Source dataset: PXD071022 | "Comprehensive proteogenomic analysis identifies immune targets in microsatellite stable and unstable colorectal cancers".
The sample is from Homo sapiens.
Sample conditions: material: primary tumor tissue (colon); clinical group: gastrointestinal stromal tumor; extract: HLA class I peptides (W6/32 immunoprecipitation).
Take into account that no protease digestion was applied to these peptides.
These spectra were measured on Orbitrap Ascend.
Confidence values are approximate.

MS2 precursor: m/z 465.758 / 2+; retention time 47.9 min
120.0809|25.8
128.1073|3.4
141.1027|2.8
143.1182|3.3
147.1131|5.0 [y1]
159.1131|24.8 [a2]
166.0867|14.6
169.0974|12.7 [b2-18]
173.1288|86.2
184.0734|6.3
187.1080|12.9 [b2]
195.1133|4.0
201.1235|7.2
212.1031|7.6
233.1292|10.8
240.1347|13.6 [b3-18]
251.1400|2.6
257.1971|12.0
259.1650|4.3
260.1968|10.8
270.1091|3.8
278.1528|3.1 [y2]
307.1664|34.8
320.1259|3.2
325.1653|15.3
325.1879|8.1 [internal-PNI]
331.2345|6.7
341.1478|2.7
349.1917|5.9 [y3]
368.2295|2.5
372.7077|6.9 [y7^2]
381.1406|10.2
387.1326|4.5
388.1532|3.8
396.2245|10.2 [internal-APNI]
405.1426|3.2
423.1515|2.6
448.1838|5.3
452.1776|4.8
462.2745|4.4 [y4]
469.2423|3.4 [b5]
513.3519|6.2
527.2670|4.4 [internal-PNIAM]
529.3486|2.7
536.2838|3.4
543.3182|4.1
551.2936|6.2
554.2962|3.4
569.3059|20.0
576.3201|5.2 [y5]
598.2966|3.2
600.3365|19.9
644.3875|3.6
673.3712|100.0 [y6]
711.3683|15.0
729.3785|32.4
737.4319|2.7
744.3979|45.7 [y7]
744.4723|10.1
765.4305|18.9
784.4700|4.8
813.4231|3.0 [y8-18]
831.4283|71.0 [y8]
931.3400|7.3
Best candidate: VSAPNIAMK
ID confidence: 0.99
Mods: none
Monoisotopic mass: 929.5004 Da
Matched intensity: 42%
Backbone bonds with an ion: 8 of 8
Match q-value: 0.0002
From protein: Nuclear pore complex protein Nup214 (NUP214, P35658)
Position in protein: 565-573
Taxon: Homo sapiens
Observed mass: 929.501 Da
Stretches of unproven order: none